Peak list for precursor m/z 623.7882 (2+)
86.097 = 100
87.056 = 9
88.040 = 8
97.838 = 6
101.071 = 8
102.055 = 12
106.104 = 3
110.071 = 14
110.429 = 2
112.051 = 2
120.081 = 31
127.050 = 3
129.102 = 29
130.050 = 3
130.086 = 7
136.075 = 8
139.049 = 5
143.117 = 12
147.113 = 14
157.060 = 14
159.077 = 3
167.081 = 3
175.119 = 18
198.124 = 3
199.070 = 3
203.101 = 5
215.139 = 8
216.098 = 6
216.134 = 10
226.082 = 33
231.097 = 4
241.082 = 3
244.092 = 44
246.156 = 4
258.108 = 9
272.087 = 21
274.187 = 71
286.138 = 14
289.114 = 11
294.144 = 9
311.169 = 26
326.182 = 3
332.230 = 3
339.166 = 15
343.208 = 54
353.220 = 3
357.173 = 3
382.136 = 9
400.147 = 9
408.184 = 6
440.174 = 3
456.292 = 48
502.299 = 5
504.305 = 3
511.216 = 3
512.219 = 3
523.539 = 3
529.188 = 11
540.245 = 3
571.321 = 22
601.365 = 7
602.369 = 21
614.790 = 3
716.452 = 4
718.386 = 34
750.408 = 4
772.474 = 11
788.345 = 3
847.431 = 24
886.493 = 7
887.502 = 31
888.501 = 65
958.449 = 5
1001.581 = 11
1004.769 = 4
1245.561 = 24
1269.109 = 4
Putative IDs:
#1 (fo)-AGDQEFDLPAR	0.85
Mods: formylation on the N-terminus; Calculated monoisotopic mass: 1245.5626 Da; Error: -0.6 ppm; Cleavages seen: 9 of 10; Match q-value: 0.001; Protein match: Dipeptidyl-peptidase (SAMN05444388_103407, A0A1M5LBB3); Species: Flavobacterium johnsoniae; Neutral mass: 1245.562 Da
Peak labels:
* 86.097 = L/I immonium
* 88.040 = D immonium
* 101.071 = Q immonium
* 102.055 = E immonium
* 120.081 = F immonium
* 139.049 = b2-H2O
* 157.060 = b2
* 175.119 = y1
* 244.092 = a3
* 246.156 = y2
* 258.108 = internal QE
* 272.087 = b3
* 326.182 = y3-NH3
* 343.208 = y3
* 382.136 = b4-H2O
* 400.147 = b4
* 456.292 = y4
* 529.188 = b5
* 571.321 = y5
* 718.386 = y6
* 847.431 = y7

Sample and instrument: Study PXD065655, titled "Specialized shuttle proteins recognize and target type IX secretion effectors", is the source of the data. Material from Flavobacterium johnsoniae was analysed. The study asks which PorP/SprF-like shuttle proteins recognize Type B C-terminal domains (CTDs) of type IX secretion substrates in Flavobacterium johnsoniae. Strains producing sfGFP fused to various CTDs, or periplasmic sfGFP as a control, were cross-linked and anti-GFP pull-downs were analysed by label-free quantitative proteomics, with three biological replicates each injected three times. Sample details: strain: CJ1827 (streptomycin-resistant derivative of ATCC 17061); material: cell lysate; medium: Casitone Yeast Extract (CYE); extract: anti-GFP co-immunoprecipitation after DSSO cross-linking. Protease: trypsin. Tandem mass spectra were obtained on Q Exactive Plus. Peaks come from MaxQuant's processed lists, in which most multiply charged fragments are given as 1+.